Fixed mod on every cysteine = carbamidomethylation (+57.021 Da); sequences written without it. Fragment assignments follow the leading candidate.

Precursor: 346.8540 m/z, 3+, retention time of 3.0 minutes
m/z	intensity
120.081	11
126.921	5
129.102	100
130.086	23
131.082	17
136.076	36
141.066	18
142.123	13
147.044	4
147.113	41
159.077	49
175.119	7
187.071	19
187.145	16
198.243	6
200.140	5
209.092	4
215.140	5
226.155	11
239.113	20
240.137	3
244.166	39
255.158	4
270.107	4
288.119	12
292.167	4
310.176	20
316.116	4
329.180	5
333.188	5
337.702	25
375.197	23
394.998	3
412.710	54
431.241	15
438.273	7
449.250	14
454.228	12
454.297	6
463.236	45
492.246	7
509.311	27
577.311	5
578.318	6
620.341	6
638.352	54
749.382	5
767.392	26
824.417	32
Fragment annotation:
- y1, 147.113
- y2, 310.176
- y3, 438.273
- y4, 509.311
- y4(2+), 255.158
- y5, 638.352
- y6, 767.392
- y7, 824.417
- y7(2+), 412.710
- y8(2+), 463.236
- b2, 215.140
- y1-H2O, 129.102
- y1-NH3, 130.086
- y2-H2O, 292.167
- y5-H2O, 620.341
- y6-H2O, 749.382
- y6-H2O(2+), 375.197
- y8-H2O(2+), 454.228
- a2, 187.145
- a3, 244.166
- int. TG-CO, 131.082
- int. TG-H2O, 141.066
- int. TG, 159.077
- int. GE, 187.071
- int. AK, 200.140
- int. TGE-H2O, 270.107
- int. TGE, 288.119
- int. GEE, 316.116
- int. EAK, 329.180
- int. EAKY, 492.246
- immonium Y, 136.076
First choice: ITGEEAKYK 0.99
Elemental formula: C46H75N11O16 | Calculated monoisotopic mass: 1037.5393 Da | Error: +0.8 ppm | Cleavages seen: 8 of 8 | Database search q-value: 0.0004 | Precursor neutral mass: 1037.540 Da | Residues whose order the peaks leave open: none

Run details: Proteins were subjected to digestion with trypsin. The fragments were produced by HCD.